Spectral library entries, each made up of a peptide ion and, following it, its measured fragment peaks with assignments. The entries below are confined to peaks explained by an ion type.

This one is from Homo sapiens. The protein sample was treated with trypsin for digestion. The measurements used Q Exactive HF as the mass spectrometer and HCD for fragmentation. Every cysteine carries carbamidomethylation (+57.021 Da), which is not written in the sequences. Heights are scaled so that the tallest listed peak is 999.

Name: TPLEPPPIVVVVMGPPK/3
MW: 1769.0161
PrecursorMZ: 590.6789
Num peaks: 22
127.087 227 internal GP-CO
129.102 378 y1-H2O
147.113 385 y1
155.081 297 internal GP
171.149 362 internal VV-CO
183.149 362 internal PL-CO
199.144 288 internal VV
211.144 259 internal PL
244.166 346 y2
341.218 999 y3
398.241 842 y4
405.250 578 internal PPPI
504.320 266 internal PPPIV
529.281 489 y5
538.285 663 b5
628.350 544 y6
635.342 366 b6
727.416 576 y7
826.484 426 y8
845.478 690 b8
925.555 259 y9
944.546 370 b9
Certainty: 0.95